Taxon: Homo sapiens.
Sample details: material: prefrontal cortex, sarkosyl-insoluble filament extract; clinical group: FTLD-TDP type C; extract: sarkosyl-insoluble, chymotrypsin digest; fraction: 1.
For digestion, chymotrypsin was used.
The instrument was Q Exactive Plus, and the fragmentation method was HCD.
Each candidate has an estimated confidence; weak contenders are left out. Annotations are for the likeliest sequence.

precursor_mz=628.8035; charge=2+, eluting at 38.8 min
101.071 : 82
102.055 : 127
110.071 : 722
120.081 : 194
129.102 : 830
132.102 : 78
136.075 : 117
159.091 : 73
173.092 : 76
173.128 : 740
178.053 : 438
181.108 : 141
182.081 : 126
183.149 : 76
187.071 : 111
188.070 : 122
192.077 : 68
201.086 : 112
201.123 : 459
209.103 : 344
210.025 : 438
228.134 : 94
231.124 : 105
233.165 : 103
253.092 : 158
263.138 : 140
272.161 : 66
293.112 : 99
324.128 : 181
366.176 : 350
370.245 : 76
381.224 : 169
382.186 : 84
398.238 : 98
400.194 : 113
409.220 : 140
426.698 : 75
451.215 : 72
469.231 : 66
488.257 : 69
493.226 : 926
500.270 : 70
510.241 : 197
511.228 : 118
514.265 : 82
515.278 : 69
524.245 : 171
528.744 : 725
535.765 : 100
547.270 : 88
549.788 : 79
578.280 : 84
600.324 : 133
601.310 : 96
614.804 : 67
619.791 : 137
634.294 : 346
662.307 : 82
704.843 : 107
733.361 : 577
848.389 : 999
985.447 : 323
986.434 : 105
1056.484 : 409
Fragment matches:
imm H	110.071
imm W	159.091
a2	173.128
internal AH-CO	181.108
b2	201.123
internal AH	209.103
internal HD	253.092
b3	272.161
internal AHD	324.128
a4	381.224
b8-H2O 2+	382.186
b4	409.220
y8 2+	493.226
b5	524.245
y9 2+	528.744
y10 2+	578.280
parent-H2O 2+	619.791
y5	634.294
y6	733.361
y7	848.389
y8	985.447
y9	1056.484
Leading candidate: TVAHDVSARDW
Match probability: 0.99
Mods: none; Elemental formula: C54H81N17O18; Calculated monoisotopic mass: 1255.5945 Da; Error: -1.7 ppm; Explained intensity: 58%; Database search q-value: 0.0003; Neutral mass: 1255.592 Da